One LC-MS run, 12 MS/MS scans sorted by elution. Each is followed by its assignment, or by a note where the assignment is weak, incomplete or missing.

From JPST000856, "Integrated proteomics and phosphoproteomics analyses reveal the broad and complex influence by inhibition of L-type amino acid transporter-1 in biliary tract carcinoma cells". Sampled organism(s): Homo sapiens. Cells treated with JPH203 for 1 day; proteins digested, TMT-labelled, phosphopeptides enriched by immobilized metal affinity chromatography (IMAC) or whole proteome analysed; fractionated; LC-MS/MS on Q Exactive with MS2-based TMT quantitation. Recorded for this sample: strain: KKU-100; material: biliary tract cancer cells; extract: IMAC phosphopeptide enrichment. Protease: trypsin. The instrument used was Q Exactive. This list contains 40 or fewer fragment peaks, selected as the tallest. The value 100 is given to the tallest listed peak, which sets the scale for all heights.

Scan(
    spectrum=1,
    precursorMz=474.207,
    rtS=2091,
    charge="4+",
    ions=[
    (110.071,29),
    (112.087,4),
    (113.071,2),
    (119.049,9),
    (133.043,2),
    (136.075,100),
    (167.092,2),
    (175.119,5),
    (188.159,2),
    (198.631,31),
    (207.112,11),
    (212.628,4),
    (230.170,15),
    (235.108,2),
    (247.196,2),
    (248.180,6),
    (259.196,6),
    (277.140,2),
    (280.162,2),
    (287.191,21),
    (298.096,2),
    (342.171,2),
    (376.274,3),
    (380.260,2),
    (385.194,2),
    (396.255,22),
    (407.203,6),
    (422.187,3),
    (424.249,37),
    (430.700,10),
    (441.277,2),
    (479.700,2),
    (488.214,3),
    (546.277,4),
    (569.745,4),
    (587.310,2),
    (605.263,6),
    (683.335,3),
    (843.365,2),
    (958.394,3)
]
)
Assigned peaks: {"110.07": "immonium H", "112.09": "immonium R-NH3", "133.04": "immonium C(cam)", "136.08": "immonium Y", "175.12": "y1", "207.11": "internal YA-CO", "212.63": "b2²⁺", "230.17": "tag ion", "235.11": "internal YA", "259.20": "a1", "287.19": "b1", "298.10": "internal C(cam)H", "396.26": "a2", "407.20": "y3-H3PO4", "424.25": "b2", "430.70": "y6-H3PO4²⁺", "488.21": "y7-H3PO4²⁺", "569.75": "y8-H3PO4²⁺", "587.31": "b3", "605.26": "y9-H3PO4²⁺"}
Best hit: (tmt)-GHYAYDC(cam)HRYS(ph)R
Conf.: very strong, 98%
Formula: C76[13C]4H114N24[15N]O25PS
Calculated monoisotopic mass: 1892.7981 Da

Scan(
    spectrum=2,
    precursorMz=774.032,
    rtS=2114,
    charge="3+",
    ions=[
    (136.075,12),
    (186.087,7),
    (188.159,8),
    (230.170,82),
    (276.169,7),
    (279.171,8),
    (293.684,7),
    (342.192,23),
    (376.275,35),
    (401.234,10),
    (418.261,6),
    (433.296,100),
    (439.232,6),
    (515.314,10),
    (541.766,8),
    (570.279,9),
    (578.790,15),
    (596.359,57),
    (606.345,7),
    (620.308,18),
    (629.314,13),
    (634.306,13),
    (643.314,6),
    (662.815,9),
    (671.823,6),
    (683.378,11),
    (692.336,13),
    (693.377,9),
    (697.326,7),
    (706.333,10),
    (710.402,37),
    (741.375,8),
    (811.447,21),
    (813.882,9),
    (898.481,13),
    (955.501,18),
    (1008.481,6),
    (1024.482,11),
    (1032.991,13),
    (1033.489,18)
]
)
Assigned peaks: {"136.08": "immonium Y", "186.09": "internal GQ", "230.17": "tag ion", "279.17": "b3²⁺", "342.19": "b5-H3PO4²⁺", "376.28": "y1", "401.23": "b2", "433.30": "y2", "541.77": "b12-H3PO4²⁺", "570.28": "b13-H3PO4²⁺", "596.36": "y3", "634.31": "b14-H3PO4²⁺", "662.82": "b15-H3PO4²⁺", "683.38": "b5-H3PO4", "693.38": "y4-NH3", "706.33": "b16-H3PO4²⁺", "710.40": "y4", "741.38": "precursor-H3PO4³⁺", "811.45": "y5", "813.88": "b18-H3PO4²⁺", "898.48": "y6", "955.50": "y7"}
Best hit: (tmt)-GNRGS(ph)GGGGGGGGQGSTNYGK(tmt)
Conf.: very strong, 99%
Formula: C84[13C]8H149N30[15N]2O36P
Calculated monoisotopic mass: 2319.0759 Da

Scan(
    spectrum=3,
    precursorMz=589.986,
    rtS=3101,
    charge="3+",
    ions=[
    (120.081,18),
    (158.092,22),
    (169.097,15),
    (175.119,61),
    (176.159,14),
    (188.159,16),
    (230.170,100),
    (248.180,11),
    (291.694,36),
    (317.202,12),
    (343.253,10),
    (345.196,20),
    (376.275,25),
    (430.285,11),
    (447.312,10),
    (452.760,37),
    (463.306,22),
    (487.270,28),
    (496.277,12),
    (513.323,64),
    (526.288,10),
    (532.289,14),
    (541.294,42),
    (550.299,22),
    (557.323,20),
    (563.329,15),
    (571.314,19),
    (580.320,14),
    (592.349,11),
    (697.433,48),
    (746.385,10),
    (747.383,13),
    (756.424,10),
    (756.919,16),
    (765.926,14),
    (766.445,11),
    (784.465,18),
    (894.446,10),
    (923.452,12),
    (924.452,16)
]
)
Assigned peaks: {"158.09": "y1-NH3", "175.12": "y1", "230.17": "tag ion", "317.20": "a1", "345.20": "b1", "452.76": "b4²⁺", "487.27": "b5-H3PO4²⁺", "557.32": "precursor-H3PO4³⁺", "571.31": "b7-H3PO4²⁺", "697.43": "y6", "766.45": "y7-H3PO4"}
Best hit: (tmt)-DK(tmt)SDS(ph)PAIQLR
Conf.: strong, 95%
Other contenders: (tmt)-DK(tmt)S(ph)DSPAIQLR [very weak, 5%]
The doubt is over which residue is modified.
Formula: C67[13C]8H129N18[15N]2O26P
Calculated monoisotopic mass: 1766.9334 Da
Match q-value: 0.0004

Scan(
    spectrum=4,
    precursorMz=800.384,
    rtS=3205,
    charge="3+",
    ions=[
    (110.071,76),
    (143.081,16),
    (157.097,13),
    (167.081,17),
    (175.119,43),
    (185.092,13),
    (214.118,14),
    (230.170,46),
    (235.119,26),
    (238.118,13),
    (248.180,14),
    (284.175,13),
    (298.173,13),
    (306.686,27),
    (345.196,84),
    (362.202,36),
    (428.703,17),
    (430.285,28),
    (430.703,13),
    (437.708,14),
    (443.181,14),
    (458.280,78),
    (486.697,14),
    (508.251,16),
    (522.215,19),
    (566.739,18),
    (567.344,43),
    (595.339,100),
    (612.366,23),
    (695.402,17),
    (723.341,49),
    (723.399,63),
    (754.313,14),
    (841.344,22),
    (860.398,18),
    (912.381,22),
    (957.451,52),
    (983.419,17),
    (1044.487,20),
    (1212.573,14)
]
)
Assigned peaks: {"110.07": "immonium H", "157.10": "internal PS-CO", "167.08": "internal PS-H2O", "175.12": "y1", "185.09": "internal PS", "230.17": "tag ion", "235.12": "internal PH", "298.17": "b3²⁺", "345.20": "b1", "362.20": "b4²⁺", "430.29": "a2", "430.70": "y7²⁺", "458.28": "b2", "508.25": "y4", "567.34": "a3", "595.34": "b3", "695.40": "a4", "723.34": "y6", "723.40": "b4", "860.40": "y7", "957.45": "y8", "1044.49": "y9", "1212.57": "y11"}
Best hit: (tmt)-DLHQPSLS(ph)PASPHSQGFER
Conf.: moderate, 65%
Other contenders: (tmt)-DLHQPS(ph)LSPASPHSQGFER [very weak, 30%]
The doubt is over which residue is modified.

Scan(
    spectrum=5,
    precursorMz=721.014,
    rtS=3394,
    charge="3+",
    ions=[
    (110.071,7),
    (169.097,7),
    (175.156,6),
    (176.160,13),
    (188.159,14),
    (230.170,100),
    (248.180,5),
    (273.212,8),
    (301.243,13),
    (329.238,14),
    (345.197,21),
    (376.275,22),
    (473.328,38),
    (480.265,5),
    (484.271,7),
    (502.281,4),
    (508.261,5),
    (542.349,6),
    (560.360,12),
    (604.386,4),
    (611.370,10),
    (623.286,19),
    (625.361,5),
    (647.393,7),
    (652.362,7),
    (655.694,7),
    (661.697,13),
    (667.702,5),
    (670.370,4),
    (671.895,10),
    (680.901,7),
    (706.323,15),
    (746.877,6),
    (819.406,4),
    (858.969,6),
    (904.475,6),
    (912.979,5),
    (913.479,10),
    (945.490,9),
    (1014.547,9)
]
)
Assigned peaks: {"230.17": "tag ion", "345.20": "b1", "376.28": "y1", "473.33": "y2", "480.27": "a2", "508.26": "b2", "542.35": "y3-H2O", "560.36": "y3", "623.29": "b3", "670.37": "y7-H2O²⁺", "706.32": "b4-H3PO4", "819.41": "b5-H3PO4"}
Best hit: (tmt)-DYDT(ph)LS(ph)K(tmt)C(cam)SPK(tmt)
Conf.: weak, 50%
Other contenders: (tmt)-DYDT(ph)LSK(tmt)C(cam)S(ph)PK(tmt) [very weak, 30%]; (tmt)-DYDTLS(ph)K(tmt)C(cam)S(ph)PK(tmt) [very weak, 20%]
The doubt is over which residue is modified.

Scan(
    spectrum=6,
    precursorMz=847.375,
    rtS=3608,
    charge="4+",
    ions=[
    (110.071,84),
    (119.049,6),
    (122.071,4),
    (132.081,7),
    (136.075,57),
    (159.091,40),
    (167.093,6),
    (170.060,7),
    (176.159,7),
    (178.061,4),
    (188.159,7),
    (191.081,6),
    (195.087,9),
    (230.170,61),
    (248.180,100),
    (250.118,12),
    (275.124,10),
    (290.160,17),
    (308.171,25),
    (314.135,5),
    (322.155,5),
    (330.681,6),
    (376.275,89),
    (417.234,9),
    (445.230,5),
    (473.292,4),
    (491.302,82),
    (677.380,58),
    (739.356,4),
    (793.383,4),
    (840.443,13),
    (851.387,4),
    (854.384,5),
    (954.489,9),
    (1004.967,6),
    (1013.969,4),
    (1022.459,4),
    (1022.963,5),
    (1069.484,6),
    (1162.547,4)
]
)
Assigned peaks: nothing assigned
Best hit: not identified

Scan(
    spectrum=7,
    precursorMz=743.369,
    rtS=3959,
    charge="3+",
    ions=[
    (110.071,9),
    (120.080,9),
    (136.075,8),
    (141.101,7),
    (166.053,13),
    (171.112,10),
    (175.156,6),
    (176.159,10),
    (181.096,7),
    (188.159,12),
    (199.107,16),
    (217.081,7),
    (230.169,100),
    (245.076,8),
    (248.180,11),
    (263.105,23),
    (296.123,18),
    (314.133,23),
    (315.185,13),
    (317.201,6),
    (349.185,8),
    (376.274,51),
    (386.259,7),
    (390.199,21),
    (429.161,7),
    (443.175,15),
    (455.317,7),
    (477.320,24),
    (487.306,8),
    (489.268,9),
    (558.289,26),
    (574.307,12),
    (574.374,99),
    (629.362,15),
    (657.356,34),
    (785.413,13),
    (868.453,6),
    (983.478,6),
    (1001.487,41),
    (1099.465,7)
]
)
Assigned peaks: {"171.11": "internal PT-CO", "181.10": "internal PT-H2O", "199.11": "internal PT", "217.08": "internal TD", "230.17": "tag ion", "245.08": "internal DE", "296.12": "internal TDP-H2O", "314.13": "internal TDP", "376.27": "y1", "390.20": "b1", "429.16": "internal DPTD", "443.18": "internal PTDE", "477.32": "y2", "489.27": "b2", "558.29": "b3-H3PO4", "574.37": "y3", "657.36": "b4-H3PO4", "785.41": "b5-H3PO4", "1001.49": "b7-H3PO4", "1099.47": "b7"}
Best hit: (tmt)-C(cam)VS(ph)VQTDPTDEIPTK(tmt)
Conf.: very strong, 99%
Formula: C86[13C]8H157N20[15N]2O35PS
Calculated monoisotopic mass: 2227.0849 Da

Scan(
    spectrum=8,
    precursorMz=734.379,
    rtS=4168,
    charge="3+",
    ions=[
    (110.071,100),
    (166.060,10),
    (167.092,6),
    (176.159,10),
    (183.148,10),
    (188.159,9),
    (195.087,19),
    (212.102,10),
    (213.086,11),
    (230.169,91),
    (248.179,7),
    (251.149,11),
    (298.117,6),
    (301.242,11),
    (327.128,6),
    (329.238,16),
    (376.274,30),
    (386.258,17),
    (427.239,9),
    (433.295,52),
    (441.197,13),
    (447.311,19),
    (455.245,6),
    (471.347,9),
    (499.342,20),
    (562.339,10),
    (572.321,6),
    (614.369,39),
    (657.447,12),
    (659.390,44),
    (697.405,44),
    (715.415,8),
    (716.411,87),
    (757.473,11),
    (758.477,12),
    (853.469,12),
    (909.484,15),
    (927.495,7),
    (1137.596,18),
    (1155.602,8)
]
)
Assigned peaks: {"110.07": "immonium H", "167.09": "internal HG-CO", "195.09": "internal HG", "213.09": "internal PD", "230.17": "tag ion", "251.15": "internal IH", "301.24": "a1", "329.24": "b1", "376.27": "y1", "386.26": "b2", "427.24": "y6²⁺", "433.30": "y2", "441.20": "internal PDID", "471.35": "a3", "499.34": "b3", "562.34": "y3", "614.37": "b4", "659.39": "y4", "697.41": "b5-H3PO4", "716.41": "y5", "853.47": "y6", "909.48": "b7-H3PO4", "1137.60": "b9-H3PO4"}
Best hit: (tmt)-VGIDT(ph)PDIDIHGPEGK(tmt)
Conf.: very strong, 99%
Formula: C88[13C]8H156N21[15N]2O33P
Calculated monoisotopic mass: 2200.1183 Da
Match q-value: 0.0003

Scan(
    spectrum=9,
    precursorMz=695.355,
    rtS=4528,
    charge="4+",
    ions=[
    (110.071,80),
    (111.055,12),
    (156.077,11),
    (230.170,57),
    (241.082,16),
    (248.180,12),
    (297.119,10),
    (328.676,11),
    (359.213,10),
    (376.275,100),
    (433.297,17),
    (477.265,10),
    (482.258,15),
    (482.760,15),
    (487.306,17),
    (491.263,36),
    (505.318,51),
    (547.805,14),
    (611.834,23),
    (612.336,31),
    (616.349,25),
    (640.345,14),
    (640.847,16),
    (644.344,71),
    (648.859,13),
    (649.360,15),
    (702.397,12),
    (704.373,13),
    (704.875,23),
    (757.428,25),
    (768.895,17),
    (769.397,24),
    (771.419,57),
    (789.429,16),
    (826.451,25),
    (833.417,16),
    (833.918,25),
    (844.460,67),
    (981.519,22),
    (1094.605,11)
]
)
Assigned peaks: {"110.07": "immonium H", "230.17": "tag ion", "359.21": "b1", "376.28": "y1", "482.26": "b7-H2O²⁺", "482.76": "b7-H2O²⁺+i", "487.31": "y2-H2O", "491.26": "b7²⁺", "505.32": "y2", "547.81": "b8²⁺", "611.83": "b9²⁺", "612.34": "b9²⁺+i", "616.35": "y3-NH3", "640.35": "b10²⁺", "640.85": "b10²⁺+i", "644.34": "b4", "702.40": "y4-H3PO4", "704.37": "b11²⁺", "757.43": "b5", "768.90": "b12²⁺", "769.40": "b12²⁺+i", "789.43": "y5-H3PO4", "826.45": "b6-H2O", "833.42": "b13²⁺", "833.92": "b13²⁺+i", "844.46": "b6", "981.52": "b7", "1094.61": "b8"}
Best hit: (tmt)-EGLDISHLQGQEELLSS(ph)QEK(tmt)
Conf.: strong, 85%
Other contenders: (tmt)-EGLDISHLQGQEELLS(ph)SQEK(tmt) [very weak, 15%]
The doubt is over which residue is modified.
Formula: C110[13C]8H195N28[15N]2O44P
Calculated monoisotopic mass: 2777.3890 Da
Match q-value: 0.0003

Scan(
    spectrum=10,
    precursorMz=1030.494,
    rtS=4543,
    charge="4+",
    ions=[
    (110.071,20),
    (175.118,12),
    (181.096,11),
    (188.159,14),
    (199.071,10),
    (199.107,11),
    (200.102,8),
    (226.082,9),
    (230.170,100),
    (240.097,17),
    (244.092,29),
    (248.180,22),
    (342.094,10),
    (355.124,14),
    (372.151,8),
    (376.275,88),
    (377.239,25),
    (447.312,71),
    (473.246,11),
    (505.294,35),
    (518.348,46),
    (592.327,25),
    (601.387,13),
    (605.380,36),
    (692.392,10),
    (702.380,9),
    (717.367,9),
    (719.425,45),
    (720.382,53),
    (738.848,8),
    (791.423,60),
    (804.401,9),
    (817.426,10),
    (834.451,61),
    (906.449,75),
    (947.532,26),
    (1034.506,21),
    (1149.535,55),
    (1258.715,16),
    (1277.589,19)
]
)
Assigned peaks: {"181.10": "internal PT-H2O", "199.11": "internal PT", "200.10": "internal QA", "230.17": "tag ion", "244.09": "internal DQ", "372.15": "internal QDQ", "376.28": "y1", "377.24": "b1", "447.31": "y2", "505.29": "b2", "518.35": "y3", "592.33": "b3", "605.38": "y4", "692.39": "a4", "702.38": "b4-H2O", "719.43": "y5", "720.38": "b4", "791.42": "b5", "817.43": "y6-NH3", "834.45": "y6", "906.45": "b6", "947.53": "y7", "1034.51": "b7", "1149.54": "b8", "1258.72": "y10", "1277.59": "b9"}
Best hit: (tmt)-FQSQADQDQQASGLQS(ph)PPSRDLS(ph)PTLIDNSAAK(tmt)
Conf.: weak, 50%
Other contenders: (tmt)-FQSQADQDQQASGLQSPPS(ph)RDLS(ph)PTLIDNSAAK(tmt) [very weak, 15%]; (tmt)-FQSQADQDQQASGLQS(ph)PPS(ph)RDLSPTLIDNSAAK(tmt) [very weak, 10%]; (tmt)-FQSQADQDQQAS(ph)GLQSPPSRDLS(ph)PTLIDNSAAK(tmt) [very weak, 10%]; something else [very weak, 15%]
The doubt is over which residue is modified.

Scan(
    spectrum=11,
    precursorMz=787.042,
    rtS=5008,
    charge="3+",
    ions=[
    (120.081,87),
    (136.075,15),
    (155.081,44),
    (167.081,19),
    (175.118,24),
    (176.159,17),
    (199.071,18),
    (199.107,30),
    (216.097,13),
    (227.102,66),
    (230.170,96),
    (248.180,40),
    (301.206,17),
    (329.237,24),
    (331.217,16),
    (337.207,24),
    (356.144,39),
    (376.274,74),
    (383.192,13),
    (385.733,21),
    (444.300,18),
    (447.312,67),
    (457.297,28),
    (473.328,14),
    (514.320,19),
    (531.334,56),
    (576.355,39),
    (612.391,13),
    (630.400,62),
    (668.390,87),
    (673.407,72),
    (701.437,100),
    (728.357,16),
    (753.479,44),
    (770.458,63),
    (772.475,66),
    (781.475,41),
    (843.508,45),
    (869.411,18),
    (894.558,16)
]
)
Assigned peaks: {"175.12": "y1", "230.17": "tag ion", "329.24": "b1", "457.30": "b2", "514.32": "b3", "668.39": "b5", "753.48": "a6", "781.48": "b6", "894.56": "b7"}
Best hit: (tmt)-VQGPGILPGLDS(ph)ES(ph)ASSSIR
Conf.: very weak, 20%
Other contenders: (tmt)-VQGPGILPGLDSES(ph)AS(ph)SSIR [very weak, 10%]; (tmt)-VQGPGILPGLDSES(ph)ASS(ph)SIR [very weak, 10%]; (tmt)-VQGPGILPGLDS(ph)ESAS(ph)SSIR [very weak, 10%]; something else [weak, 50%]
The doubt is over which residue is modified.

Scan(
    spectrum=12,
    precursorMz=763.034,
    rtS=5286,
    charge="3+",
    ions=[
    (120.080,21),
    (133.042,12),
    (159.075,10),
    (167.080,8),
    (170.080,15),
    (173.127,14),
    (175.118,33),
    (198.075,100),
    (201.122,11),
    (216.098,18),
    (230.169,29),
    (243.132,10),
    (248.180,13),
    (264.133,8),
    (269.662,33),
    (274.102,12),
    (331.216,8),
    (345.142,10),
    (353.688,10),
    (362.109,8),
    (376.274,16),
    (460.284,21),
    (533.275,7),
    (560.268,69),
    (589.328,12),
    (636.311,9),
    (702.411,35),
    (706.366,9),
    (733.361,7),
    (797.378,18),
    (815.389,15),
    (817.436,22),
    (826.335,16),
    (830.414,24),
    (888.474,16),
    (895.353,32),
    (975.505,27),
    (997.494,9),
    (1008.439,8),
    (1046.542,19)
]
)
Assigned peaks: {"133.04": "immonium C(cam)", "159.08": "internal AS", "173.13": "internal SL-CO", "175.12": "y1", "201.12": "internal SL", "216.10": "internal SQ", "230.17": "tag ion", "243.13": "internal LE", "274.10": "internal SAD", "331.22": "b1", "460.28": "y4", "560.27": "b3-H3PO4", "589.33": "y5", "702.41": "y6", "815.39": "b6-H3PO4", "817.44": "y7", "826.34": "b5", "888.47": "y8", "895.35": "b6-H2O", "975.51": "y9", "1008.44": "b7-H2O", "1046.54": "y10"}
Best hit: (tmt)-TC(cam)S(ph)PASLSQASADLEATLR
Conf.: very strong, 99%
Formula: C88[13C]4H157N25[15N]O37PS
Calculated monoisotopic mass: 2286.0766 Da
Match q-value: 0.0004